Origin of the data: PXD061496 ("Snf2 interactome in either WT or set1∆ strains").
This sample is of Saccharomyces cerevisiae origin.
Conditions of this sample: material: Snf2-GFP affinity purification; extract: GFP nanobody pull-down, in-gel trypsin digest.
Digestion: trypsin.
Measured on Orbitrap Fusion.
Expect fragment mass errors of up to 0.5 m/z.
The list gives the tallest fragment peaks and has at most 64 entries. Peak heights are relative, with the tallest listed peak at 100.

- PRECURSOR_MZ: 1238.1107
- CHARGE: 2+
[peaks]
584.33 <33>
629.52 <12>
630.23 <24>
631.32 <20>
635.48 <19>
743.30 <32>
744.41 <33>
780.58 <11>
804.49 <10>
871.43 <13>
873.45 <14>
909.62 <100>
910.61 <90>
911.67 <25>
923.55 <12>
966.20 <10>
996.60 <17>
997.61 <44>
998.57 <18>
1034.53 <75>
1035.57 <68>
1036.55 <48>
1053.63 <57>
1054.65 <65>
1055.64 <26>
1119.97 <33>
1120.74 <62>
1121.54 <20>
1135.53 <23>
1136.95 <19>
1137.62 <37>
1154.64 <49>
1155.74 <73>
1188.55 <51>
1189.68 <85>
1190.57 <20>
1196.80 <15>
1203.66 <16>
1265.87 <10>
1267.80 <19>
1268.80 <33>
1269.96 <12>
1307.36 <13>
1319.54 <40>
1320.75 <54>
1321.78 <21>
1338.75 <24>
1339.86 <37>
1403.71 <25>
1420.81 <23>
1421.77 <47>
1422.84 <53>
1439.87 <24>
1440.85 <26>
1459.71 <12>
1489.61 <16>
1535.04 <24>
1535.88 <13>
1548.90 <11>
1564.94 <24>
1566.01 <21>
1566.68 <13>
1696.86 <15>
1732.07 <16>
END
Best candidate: QMDQQLQ(deam)YTALTGSPNNPLVQK
Certainty: long shot, 30%
Competing matches: QMDQQLQYTALTGSPN(deam)NPLVQK - long shot, 15%; QMDQQLQYTALTGSPNNPLVQK with an M+1 precursor - long shot, 15%; QMDQQLQYTALTGSPNN(deam)PLVQK - long shot, 15%; something unlisted - long shot, 25%
Neutral mass: 2474.207 Da
Peaks accounted for under the best match: 584.33 y5, 631.32 b5, 744.41 b6, 873.45 b7, 909.62 y8, 996.60 y9, 1053.63 y10, 1137.62 b9, 1154.64 y11, 1267.80 y12, 1338.75 y13, 1422.84 b12, 1439.87 y14, 1440.85 y14 M+1, 1566.68 b14, 1732.07 y16